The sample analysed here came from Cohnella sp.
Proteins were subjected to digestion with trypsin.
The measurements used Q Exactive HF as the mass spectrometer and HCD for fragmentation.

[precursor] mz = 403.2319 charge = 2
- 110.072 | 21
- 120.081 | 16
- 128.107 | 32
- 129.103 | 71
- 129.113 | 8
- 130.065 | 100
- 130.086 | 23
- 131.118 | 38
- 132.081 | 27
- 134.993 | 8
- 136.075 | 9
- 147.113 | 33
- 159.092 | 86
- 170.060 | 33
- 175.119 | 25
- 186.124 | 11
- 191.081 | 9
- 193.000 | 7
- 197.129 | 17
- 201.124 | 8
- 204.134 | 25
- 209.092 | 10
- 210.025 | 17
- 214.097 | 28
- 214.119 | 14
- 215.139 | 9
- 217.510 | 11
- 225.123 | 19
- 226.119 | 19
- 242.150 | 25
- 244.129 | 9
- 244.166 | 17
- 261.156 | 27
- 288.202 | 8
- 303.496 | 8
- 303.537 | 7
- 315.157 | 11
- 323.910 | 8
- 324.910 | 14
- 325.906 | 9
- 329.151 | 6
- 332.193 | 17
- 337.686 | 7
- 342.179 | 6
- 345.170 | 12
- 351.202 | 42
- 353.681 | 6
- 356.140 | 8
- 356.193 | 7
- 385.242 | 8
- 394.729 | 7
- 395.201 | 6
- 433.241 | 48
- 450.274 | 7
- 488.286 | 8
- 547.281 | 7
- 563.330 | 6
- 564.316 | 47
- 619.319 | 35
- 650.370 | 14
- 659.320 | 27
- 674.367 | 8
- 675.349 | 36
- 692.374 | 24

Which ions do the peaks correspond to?
147.113 y1 +K; 204.134 y2 +G; 351.202 y3 +F; 450.274 y4 +V; 564.316 y5 +N; 692.374 y6 +Q; 242.150 b2 +LQ; 356.193 b3 +N; 129.103 y1-H2O; 130.086 y1-NH3; 186.124 y2-H2O; 433.241 y4-NH3; 675.349 y6-NH3; 225.123 b2-NH3; 342.179 int QNV; 120.081 imm. F

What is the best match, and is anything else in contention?
LQNVFGK
ID confidence: 0.99

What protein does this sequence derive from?
Signal recognition particle protein (ffh, A0A3D9KJM9, Cohnella phaseoli), residues 10 to 16 (not unique: other genes encoding it, 1).